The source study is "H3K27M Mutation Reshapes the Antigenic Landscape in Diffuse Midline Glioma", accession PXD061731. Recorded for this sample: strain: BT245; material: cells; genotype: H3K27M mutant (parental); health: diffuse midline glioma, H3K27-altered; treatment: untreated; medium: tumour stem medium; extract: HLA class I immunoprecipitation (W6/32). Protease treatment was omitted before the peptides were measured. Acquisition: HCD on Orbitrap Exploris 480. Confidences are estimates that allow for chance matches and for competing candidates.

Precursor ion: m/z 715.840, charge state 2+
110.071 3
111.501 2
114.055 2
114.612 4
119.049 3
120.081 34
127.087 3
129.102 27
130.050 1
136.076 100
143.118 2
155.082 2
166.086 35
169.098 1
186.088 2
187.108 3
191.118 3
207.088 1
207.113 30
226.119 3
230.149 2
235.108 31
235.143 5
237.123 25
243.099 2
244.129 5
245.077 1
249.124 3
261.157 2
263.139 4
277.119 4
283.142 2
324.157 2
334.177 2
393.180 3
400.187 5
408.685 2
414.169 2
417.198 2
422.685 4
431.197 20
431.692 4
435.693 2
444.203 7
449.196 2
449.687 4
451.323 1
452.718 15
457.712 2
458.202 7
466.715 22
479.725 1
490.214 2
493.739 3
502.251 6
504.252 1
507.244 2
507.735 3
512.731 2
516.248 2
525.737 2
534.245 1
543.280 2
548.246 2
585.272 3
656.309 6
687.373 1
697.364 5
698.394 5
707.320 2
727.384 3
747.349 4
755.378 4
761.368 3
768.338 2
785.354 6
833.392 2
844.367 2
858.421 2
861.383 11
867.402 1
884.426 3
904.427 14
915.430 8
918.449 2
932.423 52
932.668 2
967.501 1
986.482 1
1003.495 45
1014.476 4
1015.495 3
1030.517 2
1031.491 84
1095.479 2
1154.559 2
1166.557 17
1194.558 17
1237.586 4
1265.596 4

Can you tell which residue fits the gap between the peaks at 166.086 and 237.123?
The peaks are 71.037 apart, matching alanine (A) with residue mass 71.037.

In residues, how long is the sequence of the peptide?
The peptide has 12 residues.

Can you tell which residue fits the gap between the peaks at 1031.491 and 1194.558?
A difference of 163.067 is observed; it matches tyrosine (Y), residue mass 163.063.

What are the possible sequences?
FEARENNAVYAF
Certainty: 0.99
Alternatives: -

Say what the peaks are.
166.086 (y1 +F), 237.123 (y2 +A), 400.187 (y3 +Y), 1154.559 (y10), 277.119 (b2 +FE), 504.252 (b4 +AR), 747.349 (b6 +EN), 861.383 (b7 +N), 431.197 (b7^2), 932.423 (b8 +A), 466.715 (b8^2), 1031.491 (b9 +V), 516.248 (b9^2), 1194.558 (b10 +Y), 1265.596 (b11 +A), 422.685 (b7-NH3^2), 457.712 (b8-H2O^2), 458.202 (b8-NH3^2), 507.244 (b9-H2O^2), 507.735 (b9-NH3^2), 249.124 (a2), 833.392 (a7), 904.427 (a8), 1003.495 (a9), 1166.557 (a10), 707.320 (p-NH3^2), 186.088 (internal-NA), 207.113 (internal-YA-CO), 235.108 (internal-YA), 235.143 (internal-VY-CO), 263.139 (internal-VY), 334.177 (internal-AVY), 120.081 (immonium F), 136.076 (immonium Y)